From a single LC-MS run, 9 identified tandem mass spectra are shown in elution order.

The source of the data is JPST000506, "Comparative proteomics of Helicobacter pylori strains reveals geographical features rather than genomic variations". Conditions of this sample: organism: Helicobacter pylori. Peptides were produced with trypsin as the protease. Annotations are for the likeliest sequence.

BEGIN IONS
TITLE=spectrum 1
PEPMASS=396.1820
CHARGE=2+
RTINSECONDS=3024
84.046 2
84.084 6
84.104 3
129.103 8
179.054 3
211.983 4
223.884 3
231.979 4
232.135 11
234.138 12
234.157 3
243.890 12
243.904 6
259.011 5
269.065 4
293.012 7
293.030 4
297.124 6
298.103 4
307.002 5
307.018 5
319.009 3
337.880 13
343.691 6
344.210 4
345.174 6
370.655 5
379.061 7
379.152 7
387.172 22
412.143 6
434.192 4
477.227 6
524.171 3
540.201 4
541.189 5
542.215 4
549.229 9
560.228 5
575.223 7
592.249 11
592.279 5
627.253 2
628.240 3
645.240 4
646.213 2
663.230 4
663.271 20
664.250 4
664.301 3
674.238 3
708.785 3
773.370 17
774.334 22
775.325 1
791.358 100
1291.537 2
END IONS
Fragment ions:
ion	m/z
y4	434.192
y5	549.229
y6	663.271
b5	560.228
b5-18	542.215
Proposed peptide: KNDSDGR
How sure: 90%
Also possible: -
Modifications: none
Bond coverage: 4 of 6

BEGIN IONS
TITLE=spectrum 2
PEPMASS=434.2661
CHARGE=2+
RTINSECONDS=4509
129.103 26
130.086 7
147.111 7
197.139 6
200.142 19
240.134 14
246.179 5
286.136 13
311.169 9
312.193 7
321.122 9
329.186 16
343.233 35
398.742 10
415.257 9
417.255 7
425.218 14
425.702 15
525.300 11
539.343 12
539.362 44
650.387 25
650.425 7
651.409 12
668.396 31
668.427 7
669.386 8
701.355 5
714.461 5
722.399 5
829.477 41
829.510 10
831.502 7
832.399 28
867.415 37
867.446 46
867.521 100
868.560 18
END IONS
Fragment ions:
ion	m/z
y1	147.111
y2	246.179
y3	343.233
y5	539.362
y6	668.396
y7^2+	398.742
b2	200.142
b3	329.186
b5	525.300
y1-18	129.103
y1-17	130.086
y6-18	650.387
b3-18	311.169
p	867.521
Proposed peptide: AKEPVPVK
How sure: 99%
Also possible: -
Modifications: none
Bond coverage: 6 of 7

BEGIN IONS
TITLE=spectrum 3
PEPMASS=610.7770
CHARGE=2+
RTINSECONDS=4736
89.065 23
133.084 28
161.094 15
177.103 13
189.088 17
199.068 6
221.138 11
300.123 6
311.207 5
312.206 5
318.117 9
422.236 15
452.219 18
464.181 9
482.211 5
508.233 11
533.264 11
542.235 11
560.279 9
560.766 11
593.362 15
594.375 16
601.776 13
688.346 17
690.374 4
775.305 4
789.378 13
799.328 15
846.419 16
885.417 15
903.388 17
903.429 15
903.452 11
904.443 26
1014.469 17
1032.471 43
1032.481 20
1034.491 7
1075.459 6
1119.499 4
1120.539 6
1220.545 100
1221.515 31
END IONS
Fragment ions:
ion	m/z
y4	422.236
y6	688.346
y7	789.378
y8	846.419
y9	903.429
y9^2+	452.219
y10	1032.471
y11	1119.499
b2	189.088
b8	799.328
y5-18	533.264
y9-18	885.417
y10-18	1014.469
y10-17^2+	508.233
b3-18	300.123
a2	161.094
p-18^2+	601.776
p	1220.545
Proposed peptide: TSEGGTHEAGFK
How sure: 99%
Also possible: -
Modifications: none
Bond coverage: 7 of 11

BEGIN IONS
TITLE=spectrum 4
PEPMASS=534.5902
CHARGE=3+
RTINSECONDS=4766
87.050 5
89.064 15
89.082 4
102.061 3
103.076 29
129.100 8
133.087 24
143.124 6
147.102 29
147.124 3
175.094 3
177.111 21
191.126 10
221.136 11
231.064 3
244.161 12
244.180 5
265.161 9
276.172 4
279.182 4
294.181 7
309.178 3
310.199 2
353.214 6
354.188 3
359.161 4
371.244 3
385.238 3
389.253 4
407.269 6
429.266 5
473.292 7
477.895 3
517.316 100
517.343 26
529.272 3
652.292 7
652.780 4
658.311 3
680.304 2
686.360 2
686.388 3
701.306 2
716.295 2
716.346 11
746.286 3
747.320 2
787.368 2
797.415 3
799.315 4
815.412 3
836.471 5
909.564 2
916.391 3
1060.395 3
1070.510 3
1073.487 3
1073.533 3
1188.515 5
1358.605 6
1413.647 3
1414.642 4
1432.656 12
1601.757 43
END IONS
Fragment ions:
ion	m/z
y2	244.161
y6	686.388
y7	815.412
y10	1188.515
y11^2+	652.292
y12^2+	716.346
y12^3+	477.895
b5	529.272
b6	658.311
b8	916.391
b12	1358.605
y7-18	797.415
y12-18	1413.647
y12-17	1414.642
Proposed peptide: AVKDDEEEAKNEPK
How sure: 90%
Also possible: -
Modifications: none
Bond coverage: 8 of 13

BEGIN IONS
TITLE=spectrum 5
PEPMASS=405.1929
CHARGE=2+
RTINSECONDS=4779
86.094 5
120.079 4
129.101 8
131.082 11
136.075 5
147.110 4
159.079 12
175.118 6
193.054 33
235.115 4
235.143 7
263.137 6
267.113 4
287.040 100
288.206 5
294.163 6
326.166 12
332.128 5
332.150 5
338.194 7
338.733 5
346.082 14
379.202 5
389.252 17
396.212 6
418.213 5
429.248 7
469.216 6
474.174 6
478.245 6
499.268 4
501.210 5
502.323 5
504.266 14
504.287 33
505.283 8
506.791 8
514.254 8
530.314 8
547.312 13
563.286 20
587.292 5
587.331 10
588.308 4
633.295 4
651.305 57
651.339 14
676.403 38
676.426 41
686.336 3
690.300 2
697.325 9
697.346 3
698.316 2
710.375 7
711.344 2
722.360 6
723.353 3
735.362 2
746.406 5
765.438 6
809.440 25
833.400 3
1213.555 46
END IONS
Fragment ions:
ion	m/z
y1	175.118
y2	288.206
y3	389.252
y4	504.287
y5	651.305
y5^2+	326.166
y6	722.360
b2	159.079
y5-18	633.295
y5-64^2+	294.163
a2	131.082
imm(L/I)	86.094
Proposed peptide: SAM[Oxidation]DTLR
How sure: 99%
Also possible: -
Modifications: oxidation on M3
Bond coverage: 6 of 6

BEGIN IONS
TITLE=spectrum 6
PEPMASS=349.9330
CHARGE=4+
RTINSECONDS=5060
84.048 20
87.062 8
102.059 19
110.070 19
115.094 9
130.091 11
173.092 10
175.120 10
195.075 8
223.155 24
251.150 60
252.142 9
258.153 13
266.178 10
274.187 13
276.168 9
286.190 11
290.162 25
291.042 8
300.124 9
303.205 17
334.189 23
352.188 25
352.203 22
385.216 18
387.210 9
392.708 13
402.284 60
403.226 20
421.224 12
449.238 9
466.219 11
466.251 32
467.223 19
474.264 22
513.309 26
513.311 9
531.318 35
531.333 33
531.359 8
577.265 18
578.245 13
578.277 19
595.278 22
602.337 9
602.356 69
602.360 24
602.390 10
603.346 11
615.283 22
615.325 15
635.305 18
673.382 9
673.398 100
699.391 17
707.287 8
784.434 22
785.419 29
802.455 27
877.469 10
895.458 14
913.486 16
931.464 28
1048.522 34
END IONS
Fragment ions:
ion	m/z
y3	402.284
y4	531.318
y5	602.360
y6	673.398
y7	802.455
y8^2+	466.251
b2	251.150
b3	352.203
b5	595.278
y2-17	286.190
y4-18	513.311
y7-18	784.434
y7-17	785.419
y8-18	913.486
b3-18	334.189
b5-18	577.265
b6-17	707.287
a2	223.155
int(EVR)	385.216
imm(H)	110.070
Proposed peptide: HLTNEEAAEVRK
How sure: 99%
Also possible: -
Modifications: none
Bond coverage: 8 of 11

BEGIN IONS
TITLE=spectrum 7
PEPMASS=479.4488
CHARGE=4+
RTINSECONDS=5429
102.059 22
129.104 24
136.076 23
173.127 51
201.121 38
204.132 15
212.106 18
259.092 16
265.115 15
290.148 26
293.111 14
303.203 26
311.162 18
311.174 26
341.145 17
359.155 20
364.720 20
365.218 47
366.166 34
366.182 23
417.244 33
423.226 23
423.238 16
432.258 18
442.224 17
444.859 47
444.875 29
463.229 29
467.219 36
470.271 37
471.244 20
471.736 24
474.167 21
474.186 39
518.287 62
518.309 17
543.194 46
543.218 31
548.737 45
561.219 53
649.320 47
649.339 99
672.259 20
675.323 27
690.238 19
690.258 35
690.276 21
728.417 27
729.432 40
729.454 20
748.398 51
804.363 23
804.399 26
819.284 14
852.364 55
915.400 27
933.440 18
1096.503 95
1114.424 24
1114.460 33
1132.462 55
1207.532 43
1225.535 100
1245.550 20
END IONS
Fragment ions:
ion	m/z
y3	432.258
y6	804.399
y7	933.440
y7^2+	467.219
y8	1096.503
y8^3+	366.166
y9	1225.535
b3	359.155
b4	474.186
b5	561.219
b6	690.258
b7	819.284
y1-18	129.104
y7-18	915.400
y9-18	1207.532
b3-18	341.145
b5-18	543.194
b6-18	672.259
imm(Y)	136.076
Proposed peptide: KDDDSEEYEENEERK
How sure: 99%
Also possible: -
Modifications: none
Bond coverage: 8 of 14

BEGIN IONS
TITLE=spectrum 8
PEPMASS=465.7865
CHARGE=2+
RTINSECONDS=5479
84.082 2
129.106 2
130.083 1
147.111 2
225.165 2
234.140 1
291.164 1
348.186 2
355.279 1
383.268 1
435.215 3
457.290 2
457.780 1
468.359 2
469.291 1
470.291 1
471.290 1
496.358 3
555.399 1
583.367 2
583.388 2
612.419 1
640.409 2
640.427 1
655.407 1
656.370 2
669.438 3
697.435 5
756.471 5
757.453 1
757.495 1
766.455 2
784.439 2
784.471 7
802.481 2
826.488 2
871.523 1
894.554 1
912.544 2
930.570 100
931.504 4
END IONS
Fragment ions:
ion	m/z
y1	147.111
y2	234.140
y3	291.164
y4	348.186
y5	435.215
b3	383.268
b4	496.358
b5	583.388
b6	640.409
b7	697.435
b8	784.471
y1-17	130.083
y8-18	756.471
y8-17	757.453
b8-18	766.455
a3	355.279
a4	468.359
a6	612.419
a7	669.438
p	930.570
Proposed peptide: RIIISGGSK
How sure: 99%
Also possible: -
Modifications: none
Bond coverage: 6 of 8

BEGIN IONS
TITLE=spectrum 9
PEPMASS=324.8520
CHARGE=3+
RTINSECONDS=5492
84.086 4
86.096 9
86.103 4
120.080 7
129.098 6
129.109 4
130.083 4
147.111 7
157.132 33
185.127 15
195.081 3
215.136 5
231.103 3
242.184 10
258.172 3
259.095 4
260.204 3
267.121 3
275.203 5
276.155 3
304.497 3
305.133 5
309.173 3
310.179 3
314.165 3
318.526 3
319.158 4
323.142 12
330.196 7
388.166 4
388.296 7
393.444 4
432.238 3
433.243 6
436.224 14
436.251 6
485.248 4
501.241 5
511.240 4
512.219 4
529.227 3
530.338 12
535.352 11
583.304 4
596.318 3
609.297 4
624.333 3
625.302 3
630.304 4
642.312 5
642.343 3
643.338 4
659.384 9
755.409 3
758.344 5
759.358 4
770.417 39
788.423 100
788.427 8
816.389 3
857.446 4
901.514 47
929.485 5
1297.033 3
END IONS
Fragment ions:
ion	m/z
y1	147.111
y4	530.338
y5	659.384
y5^2+	330.196
y6	788.427
y7	901.514
b2	185.127
b3	314.165
y2-18	242.184
y6-18	770.417
a2	157.132
imm(L/I)	86.096
Proposed peptide: ALEENRLK
How sure: 99%
Also possible: -
Modifications: none
Bond coverage: 5 of 7